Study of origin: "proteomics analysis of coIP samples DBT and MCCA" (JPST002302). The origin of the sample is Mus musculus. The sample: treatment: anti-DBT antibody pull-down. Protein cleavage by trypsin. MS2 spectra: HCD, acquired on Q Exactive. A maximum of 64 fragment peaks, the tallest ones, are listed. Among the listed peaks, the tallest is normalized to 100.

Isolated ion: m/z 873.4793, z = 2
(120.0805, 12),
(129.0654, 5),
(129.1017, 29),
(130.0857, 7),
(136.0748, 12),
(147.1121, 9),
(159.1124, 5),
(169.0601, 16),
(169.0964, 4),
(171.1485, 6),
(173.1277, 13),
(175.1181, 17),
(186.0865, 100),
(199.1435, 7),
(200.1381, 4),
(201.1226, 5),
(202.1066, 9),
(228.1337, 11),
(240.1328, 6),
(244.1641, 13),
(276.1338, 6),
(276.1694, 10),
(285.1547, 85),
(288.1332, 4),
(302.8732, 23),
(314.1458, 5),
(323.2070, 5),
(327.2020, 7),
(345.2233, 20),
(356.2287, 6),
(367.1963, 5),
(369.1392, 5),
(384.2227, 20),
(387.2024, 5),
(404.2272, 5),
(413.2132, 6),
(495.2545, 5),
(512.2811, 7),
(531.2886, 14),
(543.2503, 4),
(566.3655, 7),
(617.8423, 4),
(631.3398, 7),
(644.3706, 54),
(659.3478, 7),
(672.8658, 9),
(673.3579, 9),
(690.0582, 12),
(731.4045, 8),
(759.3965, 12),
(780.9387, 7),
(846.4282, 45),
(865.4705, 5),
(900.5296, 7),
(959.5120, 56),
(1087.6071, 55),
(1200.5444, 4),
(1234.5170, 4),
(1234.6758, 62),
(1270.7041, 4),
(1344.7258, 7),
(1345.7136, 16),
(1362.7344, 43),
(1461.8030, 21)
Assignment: GQVVQFKLSDIGEGIR
Reliability: 0.99
Modifications: none
Calculated mass: 1744.9472 Da
From protein: Lipoamide acyltransferase component of branched-chain alpha-keto acid dehydrogenase complex, mitochondrial (Dbt, P53395)
Position in protein: 62-77
Termini: one end was not made by the enzyme
Matched peaks: 120.0805 (imm. F); 169.0601 (b2-NH3+); 171.1485 (internal VV-CO); 173.1277 (internal LS-CO); 175.1181 (y1+); 186.0865 (b2+); 199.1435 (internal VV); 200.1381 (internal QV-CO); 201.1226 (internal LS); 228.1337 (internal QV); 276.1338 (internal QF); 276.1694 (internal FK); 285.1547 (b3+); 327.2020 (internal QVV); 345.2233 (y3+); 356.2287 (a4+); 367.1963 (b4-NH3+); 384.2227 (b4+); 404.2272 (internal QFK); 495.2545 (b5-NH3+); 512.2811 (b5+); 531.2886 (y5+); 617.8423 (y11++); 644.3706 (y6+); 659.3478 (b6+); 672.8658 (y12-H2O++); 673.3579 (y12-NH3++); 731.4045 (y13++); 759.3965 (y7+); 780.9387 (y14++); 846.4282 (y8+); 900.5296 (b8+); 959.5120 (y9+); 1087.6071 (y10+); 1234.6758 (y11+); 1344.7258 (y12-H2O+); 1345.7136 (y12-NH3+); 1362.7344 (y12+); 1461.8030 (y13+)